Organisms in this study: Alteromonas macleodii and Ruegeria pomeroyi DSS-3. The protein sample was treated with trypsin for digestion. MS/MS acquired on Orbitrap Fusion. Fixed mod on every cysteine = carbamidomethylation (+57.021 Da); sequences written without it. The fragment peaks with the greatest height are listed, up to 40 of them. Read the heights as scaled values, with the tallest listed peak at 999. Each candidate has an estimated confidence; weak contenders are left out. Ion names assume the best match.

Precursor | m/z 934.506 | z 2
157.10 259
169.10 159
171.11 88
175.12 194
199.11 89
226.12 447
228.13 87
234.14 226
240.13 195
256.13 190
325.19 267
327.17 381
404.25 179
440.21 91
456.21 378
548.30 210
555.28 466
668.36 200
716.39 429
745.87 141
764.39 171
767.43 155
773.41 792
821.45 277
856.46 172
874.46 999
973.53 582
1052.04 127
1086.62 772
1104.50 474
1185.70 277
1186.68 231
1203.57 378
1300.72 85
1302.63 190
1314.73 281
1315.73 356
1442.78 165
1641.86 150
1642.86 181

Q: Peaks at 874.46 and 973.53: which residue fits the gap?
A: The interval measures 99.07 and matches valine (V), residue mass 99.07.

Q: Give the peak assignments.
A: 234.14 y2 +SK, 404.25 y4 +GI, 548.30 y6 +GS, 716.39 y8 +PA, 773.41 y9 +G, 874.46 y10 +T, 973.53 y11 +V, 1086.62 y12 +L, 1185.70 y13 +V, 1314.73 y14 +E, 1442.78 y16 +GA, 856.46 y19 2+ +APT, 157.10 b2 +GV, 228.13 b3 +A, 325.19 b4 +P, 764.39 b9-H2O, 169.10 int AP, 171.11 int VA, 199.11 int PT, 226.12 int GPA, 256.13 int PTG, 327.17 int APTG, 456.21 int PTGAE, 555.28 int PTGAEV, 1315.73 y14 iso1

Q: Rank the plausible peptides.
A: GVAPTGAEVLVTGPAGSGISK (99%)

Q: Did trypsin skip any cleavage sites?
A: Zero missed sites.

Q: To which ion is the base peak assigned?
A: The identity of the m/z 874.46 peak is y10: the last 10 residues (TGPAGSGISK), charge 1+.

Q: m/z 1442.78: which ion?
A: The peak at m/z 1442.78 comes from y16, that is, the last 16 residues (GAEVLVTGPAGSGISK), charge 1+.